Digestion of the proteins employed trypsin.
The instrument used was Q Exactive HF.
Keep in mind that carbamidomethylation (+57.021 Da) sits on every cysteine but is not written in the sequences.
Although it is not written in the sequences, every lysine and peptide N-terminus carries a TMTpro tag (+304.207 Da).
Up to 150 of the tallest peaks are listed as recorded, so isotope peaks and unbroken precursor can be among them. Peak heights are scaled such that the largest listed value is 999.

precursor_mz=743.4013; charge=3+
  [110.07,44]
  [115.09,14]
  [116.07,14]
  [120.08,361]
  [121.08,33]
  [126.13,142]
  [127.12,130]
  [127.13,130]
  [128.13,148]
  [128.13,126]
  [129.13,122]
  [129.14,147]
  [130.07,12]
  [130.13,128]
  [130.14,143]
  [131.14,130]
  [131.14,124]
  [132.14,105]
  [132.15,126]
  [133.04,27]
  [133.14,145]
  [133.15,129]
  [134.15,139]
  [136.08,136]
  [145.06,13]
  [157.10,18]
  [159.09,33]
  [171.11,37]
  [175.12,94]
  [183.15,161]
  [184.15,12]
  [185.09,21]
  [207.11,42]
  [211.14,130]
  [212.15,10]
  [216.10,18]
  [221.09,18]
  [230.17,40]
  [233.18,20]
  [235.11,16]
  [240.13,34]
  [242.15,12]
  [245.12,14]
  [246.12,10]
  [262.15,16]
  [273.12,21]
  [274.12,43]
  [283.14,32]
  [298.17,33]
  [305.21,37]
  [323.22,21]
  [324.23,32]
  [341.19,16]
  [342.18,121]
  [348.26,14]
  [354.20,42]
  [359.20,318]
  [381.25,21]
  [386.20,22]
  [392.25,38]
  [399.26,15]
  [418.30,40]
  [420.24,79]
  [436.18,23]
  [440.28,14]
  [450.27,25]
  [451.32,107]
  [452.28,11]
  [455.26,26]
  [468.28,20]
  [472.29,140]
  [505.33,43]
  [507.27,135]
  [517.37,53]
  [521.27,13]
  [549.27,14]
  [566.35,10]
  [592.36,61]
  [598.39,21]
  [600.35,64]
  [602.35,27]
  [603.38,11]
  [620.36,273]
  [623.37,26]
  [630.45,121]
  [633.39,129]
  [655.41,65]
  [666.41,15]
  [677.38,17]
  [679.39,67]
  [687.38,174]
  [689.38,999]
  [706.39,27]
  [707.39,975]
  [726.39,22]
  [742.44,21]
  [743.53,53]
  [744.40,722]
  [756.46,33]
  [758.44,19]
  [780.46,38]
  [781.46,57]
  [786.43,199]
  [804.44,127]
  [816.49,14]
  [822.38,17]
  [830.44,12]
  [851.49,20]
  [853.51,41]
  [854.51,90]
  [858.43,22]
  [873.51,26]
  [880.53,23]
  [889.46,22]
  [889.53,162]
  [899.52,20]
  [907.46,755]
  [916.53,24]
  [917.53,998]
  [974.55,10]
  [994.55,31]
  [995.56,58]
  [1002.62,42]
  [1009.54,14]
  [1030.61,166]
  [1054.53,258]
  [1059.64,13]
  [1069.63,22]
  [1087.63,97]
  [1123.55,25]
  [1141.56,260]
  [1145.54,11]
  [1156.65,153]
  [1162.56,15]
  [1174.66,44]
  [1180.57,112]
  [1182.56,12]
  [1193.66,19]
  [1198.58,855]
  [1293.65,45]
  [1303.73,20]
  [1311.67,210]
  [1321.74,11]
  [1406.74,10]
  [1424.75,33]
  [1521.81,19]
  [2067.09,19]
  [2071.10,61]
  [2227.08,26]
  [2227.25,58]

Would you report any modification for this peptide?
Nope.

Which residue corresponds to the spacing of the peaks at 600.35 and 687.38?
The match is serine (S): gap 87.03, residue mass 87.03.

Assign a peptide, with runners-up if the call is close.
DSLSPLIGSFYGSQLPSR
Conf.: 99%

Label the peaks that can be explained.
- 120.08: F immonium
- 121.08: F immonium isotope
- 126.13: reporter ion
- 127.12: reporter ion
- 127.13: reporter ion
- 128.13: reporter ion
- 128.13: reporter ion
- 129.13: reporter ion
- 129.14: reporter ion
- 130.13: reporter ion
- 130.14: reporter ion
- 131.14: reporter ion
- 131.14: reporter ion
- 132.14: reporter ion
- 132.15: reporter ion
- 133.14: reporter ion
- 133.15: reporter ion
- 134.15: reporter ion
- 136.08: Y immonium
- 145.06: int. GS
- 157.10: int. SP-CO
- 171.11: int. IG
- 175.12: y1
- 183.15: int. PL-CO
- 184.15: int. PL-CO isotope
- 185.09: int. SP
- 207.11: int. SF-CO
- 211.14: int. PL
- 212.15: int. PL isotope
- 216.10: int. SQ
- 221.09: int. YG
- 235.11: int. SF
- 242.15: int. QL
- 245.12: y2-NH3
- 262.15: y2
- 273.12: int. GSQ
- 305.21: cleaved tag
- 324.23: int. PLI
- 341.19: y3-H2O
- 342.18: y3-NH3
- 359.20: y3
- 381.25: int. PLIG
- 386.20: int. GSQL
- 392.25: a1
- 420.24: b1
- 436.18: int. YGSQ
- 455.26: y4-NH3
- 468.28: int. PLIGS
- 472.29: y4
- 507.27: b2
- 592.36: a3
- 600.35: y5
- 602.35: b3-H2O
- 620.36: b3
- 679.39: a4
- 687.38: y6
- 689.38: b4-H2O
- 707.39: b4
- 726.39: y7-H2O
- 786.43: b5-H2O
- 804.44: b5
- 889.46: y8-H2O
- 889.53: a6
- 899.52: b6-H2O
- 907.46: y8
- 917.53: b6
- 1002.62: a7
- 1030.61: b7
- 1054.53: y9
- 1059.64: a8
- 1069.63: b8-H2O
- 1087.63: b8
- 1123.55: y10-H2O
- 1141.56: y10
- 1156.65: b9-H2O
- 1174.66: b9
- 1180.57: y11-H2O
- 1198.58: y11
- 1293.65: y12-H2O
- 1303.73: b10-H2O
- 1311.67: y12
- 1321.74: b10
- 1406.74: y13-H2O
- 1424.75: y13
- 1521.81: y14